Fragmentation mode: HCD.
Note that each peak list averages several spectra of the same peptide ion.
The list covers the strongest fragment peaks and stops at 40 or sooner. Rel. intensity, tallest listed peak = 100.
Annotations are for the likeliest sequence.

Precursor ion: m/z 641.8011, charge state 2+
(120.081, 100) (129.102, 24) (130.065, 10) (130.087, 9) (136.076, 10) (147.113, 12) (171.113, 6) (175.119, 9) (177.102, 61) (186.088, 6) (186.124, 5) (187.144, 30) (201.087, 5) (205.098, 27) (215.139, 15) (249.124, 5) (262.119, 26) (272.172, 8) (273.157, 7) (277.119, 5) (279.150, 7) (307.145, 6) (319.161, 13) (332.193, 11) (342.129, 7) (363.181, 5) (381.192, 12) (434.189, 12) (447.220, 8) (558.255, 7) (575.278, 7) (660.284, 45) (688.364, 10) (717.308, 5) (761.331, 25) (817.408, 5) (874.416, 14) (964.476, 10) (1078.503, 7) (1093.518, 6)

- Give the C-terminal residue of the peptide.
  That is lysine (K).

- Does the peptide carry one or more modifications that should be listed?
  Yes, it is modified: formylation on S11.

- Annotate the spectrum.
  120.08: imm(F), 129.10: y1-H2O, 130.09: y1-NH3, 147.11: y1, 177.10: a2, 187.14: int. IT-CO, 205.10: b2, 215.14: int. IT, 262.12: b3, 319.16: y3, 342.13: int. PED, 434.19: y4, 660.28: y6, 761.33: y7, 874.42: y8, 1078.50: y10

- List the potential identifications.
  GFGFITPEDGS[Formyl]K
Certainty: 99%

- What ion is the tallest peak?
  m/z 120.081 is identified as imm(F), representing the immonium ion of phenylalanine.

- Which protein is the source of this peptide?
  Cold shock-like protein CspE (cspE, P0A972), residues 16 to 27.